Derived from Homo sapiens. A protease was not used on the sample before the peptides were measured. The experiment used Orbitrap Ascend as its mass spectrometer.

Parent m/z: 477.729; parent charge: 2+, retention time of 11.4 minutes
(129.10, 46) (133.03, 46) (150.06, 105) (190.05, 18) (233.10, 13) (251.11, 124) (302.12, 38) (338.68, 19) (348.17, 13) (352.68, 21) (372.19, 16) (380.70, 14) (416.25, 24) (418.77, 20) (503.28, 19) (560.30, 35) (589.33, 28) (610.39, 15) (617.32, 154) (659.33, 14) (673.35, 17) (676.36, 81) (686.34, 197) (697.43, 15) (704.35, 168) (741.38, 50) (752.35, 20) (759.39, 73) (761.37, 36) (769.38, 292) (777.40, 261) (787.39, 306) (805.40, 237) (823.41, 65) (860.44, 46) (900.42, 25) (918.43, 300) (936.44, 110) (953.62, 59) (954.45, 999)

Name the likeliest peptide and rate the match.
RKMSGGSTM, probability 99%

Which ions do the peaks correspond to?
150.06 y1
233.10 y2-18
251.11 y2
352.68 b7^2
416.25 b3
503.28 b4
560.30 b5
589.33 a6
617.32 b6
676.36 a7
686.34 b7-18
704.35 b7
777.40 a8
787.39 b8-18
805.40 b8
954.45 prec